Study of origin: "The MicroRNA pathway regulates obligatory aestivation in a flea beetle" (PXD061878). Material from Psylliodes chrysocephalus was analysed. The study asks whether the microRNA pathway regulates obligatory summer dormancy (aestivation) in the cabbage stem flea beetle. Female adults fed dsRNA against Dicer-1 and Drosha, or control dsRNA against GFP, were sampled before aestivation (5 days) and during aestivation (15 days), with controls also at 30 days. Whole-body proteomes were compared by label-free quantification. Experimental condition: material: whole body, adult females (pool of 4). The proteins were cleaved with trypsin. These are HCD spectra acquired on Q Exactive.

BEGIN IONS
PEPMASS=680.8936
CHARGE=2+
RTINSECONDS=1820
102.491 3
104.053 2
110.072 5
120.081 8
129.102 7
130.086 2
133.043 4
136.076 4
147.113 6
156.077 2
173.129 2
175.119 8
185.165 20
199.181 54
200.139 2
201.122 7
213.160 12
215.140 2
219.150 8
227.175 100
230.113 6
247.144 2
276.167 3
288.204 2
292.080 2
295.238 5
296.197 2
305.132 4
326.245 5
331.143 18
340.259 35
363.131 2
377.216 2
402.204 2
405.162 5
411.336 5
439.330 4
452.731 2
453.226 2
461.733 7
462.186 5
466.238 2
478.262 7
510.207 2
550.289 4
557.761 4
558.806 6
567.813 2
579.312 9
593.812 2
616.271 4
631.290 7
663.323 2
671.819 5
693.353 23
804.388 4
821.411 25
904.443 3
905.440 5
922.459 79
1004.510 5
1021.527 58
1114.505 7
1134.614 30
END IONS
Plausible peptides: {"LLIVTQNTTTTR": "99%"}
Mass error: +0.3 ppm
Bond coverage: 10 of 11
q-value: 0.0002
Species: Psylliodes chrysocephalus
Measured neutral mass: 1359.773 Da
Stretches of unproven order: none
Ion assignments:
- 175.119: y1
- 276.167: y2
- 377.216: y3
- 478.262: y4
- 579.312: y5
- 693.353: y6
- 821.411: y7
- 922.459: y8
- 461.733: y8(2+)
- 1021.527: y9
- 1134.614: y10
- 567.813: y10(2+)
- 227.175: b2
- 340.259: b3
- 439.330: b4
- 804.388: y7-NH3
- 402.204: y7-H2O(2+)
- 904.443: y8-H2O
- 905.440: y8-NH3
- 452.731: y8-H2O(2+)
- 1004.510: y9-NH3
- 558.806: y10-H2O(2+)
- 199.181: a2
- 411.336: a4
- 173.129: int(VT-CO)
- 185.165: int(IV-CO)
- 201.122: int(VT)
- 213.160: int(IV)
- 230.113: int(TQ)
- 326.245: int(LIV)